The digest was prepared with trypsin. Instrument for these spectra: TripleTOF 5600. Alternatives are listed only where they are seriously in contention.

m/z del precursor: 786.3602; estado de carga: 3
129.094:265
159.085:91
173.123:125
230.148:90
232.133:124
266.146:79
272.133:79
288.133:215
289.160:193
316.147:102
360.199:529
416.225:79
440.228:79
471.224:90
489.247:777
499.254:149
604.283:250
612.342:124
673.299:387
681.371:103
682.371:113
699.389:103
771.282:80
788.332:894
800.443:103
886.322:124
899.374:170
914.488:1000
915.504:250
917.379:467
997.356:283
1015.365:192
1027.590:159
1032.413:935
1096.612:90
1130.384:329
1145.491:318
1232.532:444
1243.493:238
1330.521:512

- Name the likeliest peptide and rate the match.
  1. WTKPSVTNISLDEDS(+79.97)DEAGGR 99%

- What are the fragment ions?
  272.133 y3-NH3
288.133 b2
289.160 y3
360.199 y4
416.225 b3
471.224 y5-H2O
489.247 y5
499.254 PSVTN internal
604.283 y6
612.342 PSVTNI internal
673.299 y7-H3PO4
681.371 b6-H2O
682.371 b6-NH3
699.389 b6
771.282 y7
788.332 y8-H3PO4
800.443 b7
914.488 b8
917.379 y9-H3PO4
1015.365 y9
1032.413 y10-H3PO4
1130.384 y10
1145.491 y11-H3PO4
1232.532 y12-H3PO4